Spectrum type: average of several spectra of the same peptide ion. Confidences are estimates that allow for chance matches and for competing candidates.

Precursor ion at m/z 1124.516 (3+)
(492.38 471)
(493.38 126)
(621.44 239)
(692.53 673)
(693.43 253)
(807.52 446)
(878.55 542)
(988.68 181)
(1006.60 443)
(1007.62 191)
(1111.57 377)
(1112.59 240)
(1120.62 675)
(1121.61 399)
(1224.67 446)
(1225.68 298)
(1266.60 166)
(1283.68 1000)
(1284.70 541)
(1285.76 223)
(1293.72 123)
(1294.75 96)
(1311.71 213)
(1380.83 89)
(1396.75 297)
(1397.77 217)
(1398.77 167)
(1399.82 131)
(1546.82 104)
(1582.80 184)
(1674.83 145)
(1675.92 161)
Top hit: SPYSLYREDISSFEN(+0.98)GEIYNQADAEGFIR (prob. 0.90)
Modifications: deamidation on N15
Formula: C149H215N37O53
Share of listed intensity explained: 90%
Bond coverage: 14 of 28
Ion assignments:
m/z 492.38: y4
m/z 493.38: y4 isotope
m/z 621.44: y5
m/z 692.53: y6
m/z 807.52: y7
m/z 878.55: y8
m/z 988.68: b17^2+
m/z 1006.60: y9
m/z 1007.62: y9 isotope
m/z 1111.57: b9
m/z 1112.59: b9 isotope
m/z 1120.62: y10
m/z 1121.61: y10 isotope
m/z 1224.67: b10
m/z 1225.68: b10 isotope
m/z 1266.60: y11-NH3
m/z 1283.68: y11
m/z 1284.70: y11 isotope
m/z 1293.72: b11-H2O
m/z 1294.75: b11-H2O isotope
m/z 1311.71: b11
m/z 1396.75: y12
m/z 1397.77: y12 isotope
m/z 1582.80: y14
m/z 1674.83: b14
m/z 1675.92: b14 isotope

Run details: organism=Zea mays. Tandem mass spectra were obtained by HCD. Fragments were measured at unit resolution, so match them within 0.5 m/z.